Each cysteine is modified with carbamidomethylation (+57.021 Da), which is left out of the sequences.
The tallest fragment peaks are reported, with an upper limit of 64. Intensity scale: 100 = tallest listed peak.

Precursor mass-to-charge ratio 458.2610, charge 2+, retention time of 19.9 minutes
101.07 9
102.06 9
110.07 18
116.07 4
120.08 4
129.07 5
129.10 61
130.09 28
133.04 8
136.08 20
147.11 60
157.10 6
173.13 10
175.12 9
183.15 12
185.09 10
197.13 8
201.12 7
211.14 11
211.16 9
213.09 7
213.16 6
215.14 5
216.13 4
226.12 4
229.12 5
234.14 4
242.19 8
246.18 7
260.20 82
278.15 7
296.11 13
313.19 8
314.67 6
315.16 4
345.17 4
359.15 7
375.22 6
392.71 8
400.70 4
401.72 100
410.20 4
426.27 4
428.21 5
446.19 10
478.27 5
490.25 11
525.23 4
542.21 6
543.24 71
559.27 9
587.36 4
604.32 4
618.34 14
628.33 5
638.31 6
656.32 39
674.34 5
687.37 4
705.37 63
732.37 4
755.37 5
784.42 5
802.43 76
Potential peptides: {"IPSKDDIK": "99%"}
Calculated mass: 914.5073 Da
Intensity explained: 76%
Bonds covered: 7 of 7
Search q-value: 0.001
Termini: one end was not made by the enzyme
Residues whose order the peaks leave open: none
Peak labels: y1-H2O 129.10 | y1-NH3 130.09 | y1 147.11 | int PS-CO 157.10 | a2 183.15 | int PS 185.09 | int DI-CO 201.12 | b2 211.14 | int SK 216.13 | int DI 229.12 | y2-H2O 242.19 | y2 260.20 | int PSK 313.19 | int KDD 359.15 | y3 375.22 | y7-H2O^2 392.71 | y7^2 401.72 | b4 426.27 | int PSKD 428.21 | int SKDD 446.19 | y4 490.25 | int PSKDD 543.24 | y5 618.34 | a6 628.33 | b6-H2O 638.31 | b6 656.32 | y6-H2O 687.37 | y6 705.37 | y7-H2O 784.42 | y7 802.43

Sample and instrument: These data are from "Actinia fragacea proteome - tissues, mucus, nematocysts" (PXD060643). This one is from Actinia fragacea. Sample conditions: extract: SDT buffer protein extract, trypsin digest. Digestion enzyme: trypsin. Acquired on Q Exactive HF.